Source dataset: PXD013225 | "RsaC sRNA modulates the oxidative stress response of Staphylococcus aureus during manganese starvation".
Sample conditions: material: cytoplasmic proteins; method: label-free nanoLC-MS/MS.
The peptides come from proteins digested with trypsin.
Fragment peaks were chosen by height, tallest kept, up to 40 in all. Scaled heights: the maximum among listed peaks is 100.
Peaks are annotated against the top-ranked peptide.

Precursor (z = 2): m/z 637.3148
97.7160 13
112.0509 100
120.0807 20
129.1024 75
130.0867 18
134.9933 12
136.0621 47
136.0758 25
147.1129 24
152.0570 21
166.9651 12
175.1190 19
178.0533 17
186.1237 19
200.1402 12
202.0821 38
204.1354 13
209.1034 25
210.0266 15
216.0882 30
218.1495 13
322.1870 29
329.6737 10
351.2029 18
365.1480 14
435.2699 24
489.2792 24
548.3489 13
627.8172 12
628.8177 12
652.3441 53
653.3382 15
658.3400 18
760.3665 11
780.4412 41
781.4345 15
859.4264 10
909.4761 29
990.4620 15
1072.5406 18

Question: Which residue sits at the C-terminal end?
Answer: Arginine (R)

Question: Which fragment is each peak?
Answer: {"y1 +R": 175.1190, "y4 +SQV": 489.2792, "y5 +Y": 652.3441, "y6 +K": 780.4412, "y7 +E": 909.4761, "y8 +Y": 1072.5406, "b2 +SN": 202.0821, "b3 +Y": 365.1480, "immonium Y": 136.0758}

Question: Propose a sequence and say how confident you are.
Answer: SNYEKYSQVR, probability 99%